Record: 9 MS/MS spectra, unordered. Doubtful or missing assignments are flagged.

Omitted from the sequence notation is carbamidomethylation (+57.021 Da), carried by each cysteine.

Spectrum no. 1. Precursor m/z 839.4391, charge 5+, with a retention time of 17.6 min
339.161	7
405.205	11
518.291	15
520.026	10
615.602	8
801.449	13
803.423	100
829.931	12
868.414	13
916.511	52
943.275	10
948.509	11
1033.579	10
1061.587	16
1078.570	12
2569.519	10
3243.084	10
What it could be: {"IVGETIYLTAIQEDSHVIAPASTPIDEEGNILGDLIETR": "weak"}
Fragment assignments: 405.205: y3; 518.291: y4; 803.423: y7; 916.511: y8; 1061.587: b10

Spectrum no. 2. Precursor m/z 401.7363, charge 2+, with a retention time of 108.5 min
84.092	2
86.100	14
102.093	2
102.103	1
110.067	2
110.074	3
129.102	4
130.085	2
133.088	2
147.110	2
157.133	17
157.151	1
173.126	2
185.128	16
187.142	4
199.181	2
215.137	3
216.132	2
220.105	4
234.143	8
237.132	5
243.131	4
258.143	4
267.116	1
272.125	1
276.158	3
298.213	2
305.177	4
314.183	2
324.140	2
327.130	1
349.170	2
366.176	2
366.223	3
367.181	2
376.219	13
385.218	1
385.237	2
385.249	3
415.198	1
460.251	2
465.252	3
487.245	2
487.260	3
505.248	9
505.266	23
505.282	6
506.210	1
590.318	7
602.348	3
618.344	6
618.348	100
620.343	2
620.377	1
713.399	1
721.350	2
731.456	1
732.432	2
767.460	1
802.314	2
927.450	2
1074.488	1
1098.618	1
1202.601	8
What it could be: {"ALIEAASK": "very strong"}
Monoisotopic mass: 801.4596 Da
Protein: Polyphosphate kinase (ppk, O25654)
Protein positions: 382-389
Fragment assignments: 129.102: y1-H2O; 130.085: y1-NH3; 147.110: y1; 157.133: a2; 185.128: b2; 216.132: y2-H2O; 234.143: y2; 272.125: internal-EAA; 298.213: b3; 305.177: y3; 366.223: y7++; 376.219: y4; 487.245: y5-H2O; 505.266: y5; 618.344: y6

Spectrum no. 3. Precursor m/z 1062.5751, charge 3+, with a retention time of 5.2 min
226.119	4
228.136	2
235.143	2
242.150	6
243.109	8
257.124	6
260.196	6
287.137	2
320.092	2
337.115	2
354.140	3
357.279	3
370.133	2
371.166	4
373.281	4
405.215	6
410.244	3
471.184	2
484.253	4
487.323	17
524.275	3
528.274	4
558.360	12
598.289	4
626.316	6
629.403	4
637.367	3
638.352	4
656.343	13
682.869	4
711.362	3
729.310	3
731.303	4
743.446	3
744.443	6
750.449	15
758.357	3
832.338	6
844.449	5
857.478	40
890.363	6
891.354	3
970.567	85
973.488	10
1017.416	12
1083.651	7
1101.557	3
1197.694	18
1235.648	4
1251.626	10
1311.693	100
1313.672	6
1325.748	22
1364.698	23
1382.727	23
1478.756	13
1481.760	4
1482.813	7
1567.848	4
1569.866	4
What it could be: {"NIPQALIDQLEEGGILVAPIQENNEQVIK": "very strong"}
Monoisotopic mass: 3184.6980 Da
Protein: Protein-L-isoaspartate O-methyltransferase (pcm, P56133)
Protein positions: 153-181
Fragment assignments: 226.119: internal-PQ; 228.136: b2; 242.150: internal-QL; 260.196: y2; 487.323: y4; 524.275: b5; 637.367: b6; 638.352: internal-PQALID; 656.343: y11++; 682.869: y12-H2O++; 750.449: b7; 844.449: y7; 973.488: y8; 1101.557: y9; 1235.648: b11; 1311.693: y11; 1364.698: b12; 1382.727: y12; 1478.756: b14

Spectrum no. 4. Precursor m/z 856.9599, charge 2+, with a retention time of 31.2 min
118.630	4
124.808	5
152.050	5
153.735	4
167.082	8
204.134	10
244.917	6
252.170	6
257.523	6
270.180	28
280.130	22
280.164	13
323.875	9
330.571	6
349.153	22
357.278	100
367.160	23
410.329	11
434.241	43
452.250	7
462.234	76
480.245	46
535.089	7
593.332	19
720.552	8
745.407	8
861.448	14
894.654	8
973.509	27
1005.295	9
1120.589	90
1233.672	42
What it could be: {"(pyro)-QAPSIIFIDEIDAIGK": "strong"}
Monoisotopic mass: 1711.9033 Da
Protein: ATP-dependent zinc metalloprotease FtsH (ftsH, P71408)
Protein positions: 261-276
Fragment assignments: 204.134: y2; 280.130: b3; 349.153: b4-H2O; 367.160: b4; 452.250: a5; 462.234: b5-H2O; 480.245: b5; 593.332: b6; 745.407: y7; 973.509: y9; 1120.589: y10; 1233.672: y11

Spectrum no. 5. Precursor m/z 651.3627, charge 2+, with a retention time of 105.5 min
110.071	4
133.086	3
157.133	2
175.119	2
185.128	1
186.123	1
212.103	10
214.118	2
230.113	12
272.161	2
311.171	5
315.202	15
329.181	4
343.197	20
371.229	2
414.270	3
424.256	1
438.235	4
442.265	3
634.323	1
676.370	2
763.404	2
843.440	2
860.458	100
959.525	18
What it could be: {"ASAIVPSGASTGKR": "strong"}
Monoisotopic mass: 1300.7099 Da
Protein: Enolase (eno, P48285)
Protein positions: 33-46
Fragment assignments: 157.133: internal-AI-CO; 175.119: y1; 185.128: internal-AI; 186.123: internal-GK; 212.103: b3-H2O; 230.113: b3; 272.161: internal-SAI; 315.202: a4; 343.197: b4; 371.229: internal-SAIV; 414.270: a5; 424.256: b5-H2O; 442.265: b5; 676.370: y7; 763.404: y8; 860.458: y9; 959.525: y10

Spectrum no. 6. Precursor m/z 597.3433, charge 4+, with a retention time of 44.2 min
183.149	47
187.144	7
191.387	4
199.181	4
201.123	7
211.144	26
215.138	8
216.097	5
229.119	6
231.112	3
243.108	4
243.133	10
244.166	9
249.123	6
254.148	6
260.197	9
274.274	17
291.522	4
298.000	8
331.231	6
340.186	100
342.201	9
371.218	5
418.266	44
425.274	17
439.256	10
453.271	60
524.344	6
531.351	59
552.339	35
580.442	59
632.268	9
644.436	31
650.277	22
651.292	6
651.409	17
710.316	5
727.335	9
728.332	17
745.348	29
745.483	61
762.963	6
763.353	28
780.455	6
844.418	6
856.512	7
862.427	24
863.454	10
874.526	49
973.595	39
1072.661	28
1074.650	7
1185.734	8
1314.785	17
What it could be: {"FTSQGELVPLEIVVETILSAIK": "very strong"}
Monoisotopic mass: 2385.3407 Da
Protein: Adenylate kinase (adk, P56104)
Protein positions: 56-77
Fragment assignments: 183.149: internal-PL-CO; 187.144: internal-TI-CO; 201.123: y4-NH3++; 211.144: internal-PL; 215.138: internal-TI; 216.097: internal-SQ; 229.119: internal-VE; 231.112: b2-H2O; 243.133: internal-EL; 249.123: b2; 260.197: y2; 331.231: y3; 340.186: internal-PLE; 342.201: internal-ELV; 418.266: y4; 439.256: internal-ELVP; 453.271: internal-PLEI; 531.351: y5; 552.339: internal-PLEIV; 632.268: b6-H2O; 644.436: y6; 650.277: b6; 651.409: internal-PLEIVV; 745.348: b7-H2O; 745.483: y7; 762.963: y14++; 763.353: b7; 844.418: b8-H2O; 856.512: y8-H2O; 862.427: b8; 874.526: y8; 973.595: y9; 1072.661: y10; 1185.734: y11; 1314.785: y12

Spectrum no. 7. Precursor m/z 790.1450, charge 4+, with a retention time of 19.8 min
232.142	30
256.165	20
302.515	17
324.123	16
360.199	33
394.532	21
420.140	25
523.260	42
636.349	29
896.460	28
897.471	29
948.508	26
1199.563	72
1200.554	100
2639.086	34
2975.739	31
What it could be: {"ALALGASSVMIGSLLAGTEESPGDFM(ox)IYQGR": "weak"}
Fragment assignments: 232.142: y2; 256.165: b3; 360.199: y3; 523.260: y4; 636.349: y5; 1199.563: y10

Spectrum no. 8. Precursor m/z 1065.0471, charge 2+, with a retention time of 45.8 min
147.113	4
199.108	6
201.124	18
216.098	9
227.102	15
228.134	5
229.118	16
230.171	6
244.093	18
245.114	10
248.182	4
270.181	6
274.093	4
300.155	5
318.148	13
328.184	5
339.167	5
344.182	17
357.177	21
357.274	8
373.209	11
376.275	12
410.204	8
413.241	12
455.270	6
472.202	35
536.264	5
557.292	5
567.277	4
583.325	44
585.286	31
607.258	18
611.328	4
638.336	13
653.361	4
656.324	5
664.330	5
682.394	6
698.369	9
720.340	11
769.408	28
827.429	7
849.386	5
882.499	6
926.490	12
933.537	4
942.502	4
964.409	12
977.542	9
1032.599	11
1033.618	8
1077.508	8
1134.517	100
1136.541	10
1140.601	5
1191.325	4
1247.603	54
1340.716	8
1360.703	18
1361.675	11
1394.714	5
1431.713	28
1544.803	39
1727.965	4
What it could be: {"DLQDIIAILGLDELSEEDK": "very strong"}
Monoisotopic mass: 2128.0787 Da
Protein: ATP synthase subunit beta (atpD, P55988)
Protein positions: 376-394
Fragment assignments: 147.113: y1; 201.124: a2; 216.098: internal-QD-CO; 229.118: b2; 244.093: internal-QD; 245.114: y2-NH3; 339.167: b3-H2O; 357.177: b3; 413.241: internal-DIIA; 472.202: b4; 557.292: a5; 567.277: b5-H2O; 585.286: b5; 607.258: y5; 698.369: b6; 720.340: y6; 769.408: b7; 849.386: y7; 882.499: b8; 964.409: y8; 1077.508: y9; 1134.517: y10; 1247.603: y11; 1360.703: y12; 1431.713: y13; 1544.803: y14

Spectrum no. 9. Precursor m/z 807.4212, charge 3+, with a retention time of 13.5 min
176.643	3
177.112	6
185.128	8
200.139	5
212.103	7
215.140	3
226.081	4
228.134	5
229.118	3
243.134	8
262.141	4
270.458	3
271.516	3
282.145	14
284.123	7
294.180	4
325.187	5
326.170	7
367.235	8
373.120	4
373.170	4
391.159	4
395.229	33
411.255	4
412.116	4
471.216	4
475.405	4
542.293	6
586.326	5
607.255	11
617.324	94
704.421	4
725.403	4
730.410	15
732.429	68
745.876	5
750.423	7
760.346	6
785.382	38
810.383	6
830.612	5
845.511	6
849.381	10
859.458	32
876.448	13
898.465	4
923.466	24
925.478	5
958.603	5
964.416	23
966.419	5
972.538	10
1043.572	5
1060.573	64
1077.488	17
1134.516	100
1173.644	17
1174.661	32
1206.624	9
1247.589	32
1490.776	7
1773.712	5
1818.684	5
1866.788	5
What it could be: {"YKDLQDIIAILGLDELSEEDK": "strong"}
Monoisotopic mass: 2419.2370 Da
Protein: ATP synthase subunit beta (atpD, P55988)
Protein positions: 374-394
Fragment assignments: 262.141: y2; 373.170: y3-H2O; 607.255: y5; 849.381: y7; 876.448: b7; 964.416: y8; 1060.573: b9; 1077.488: y9; 1134.516: y10; 1173.644: b10; 1247.589: y11

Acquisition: The protease used was trypsin.